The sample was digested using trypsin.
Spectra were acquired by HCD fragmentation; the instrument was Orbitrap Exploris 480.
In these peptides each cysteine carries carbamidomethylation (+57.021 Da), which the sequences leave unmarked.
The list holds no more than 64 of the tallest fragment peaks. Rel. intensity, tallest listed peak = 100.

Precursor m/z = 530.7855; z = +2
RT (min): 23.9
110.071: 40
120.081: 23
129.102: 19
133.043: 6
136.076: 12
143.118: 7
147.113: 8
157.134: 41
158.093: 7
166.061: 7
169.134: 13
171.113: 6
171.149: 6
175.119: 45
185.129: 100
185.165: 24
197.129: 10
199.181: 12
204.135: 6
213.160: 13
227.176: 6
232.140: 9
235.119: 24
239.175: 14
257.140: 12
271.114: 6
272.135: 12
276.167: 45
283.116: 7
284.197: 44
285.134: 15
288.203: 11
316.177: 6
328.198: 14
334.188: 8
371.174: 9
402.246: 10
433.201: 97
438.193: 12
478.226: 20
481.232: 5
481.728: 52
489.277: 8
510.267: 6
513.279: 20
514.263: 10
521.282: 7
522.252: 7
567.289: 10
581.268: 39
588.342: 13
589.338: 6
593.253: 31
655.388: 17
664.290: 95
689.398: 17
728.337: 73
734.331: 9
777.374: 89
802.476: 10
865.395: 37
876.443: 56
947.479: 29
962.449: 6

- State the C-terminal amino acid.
  Arginine [R].

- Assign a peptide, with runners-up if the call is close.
  1. IAVLADSDTR, 0.99

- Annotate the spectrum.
  int AV-CO: 143.118
a2: 157.134
y1-NH3: 158.093
int AV: 171.113
y1: 175.119
b2: 185.129
int VL-CO: 185.165
int VL: 213.160
y2: 276.167
b3: 284.197
y4: 478.226
y5: 593.253
y6: 664.290
y7: 777.374
y8: 876.443
y9: 947.479

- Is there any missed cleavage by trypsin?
  No, none.

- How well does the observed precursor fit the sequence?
  Expected m/z 530.7853; deviation +0.4 ppm.

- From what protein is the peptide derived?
  ATP/GTP-binding protein (FRZ02_25830, A0ABY3GT32, Streptomyces albidoflavus), residues 11 to 20; it is shared, with other genes numbering 3.

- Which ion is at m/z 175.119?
  It is y1 at m/z 175.119: the last residue (R), charge 1+.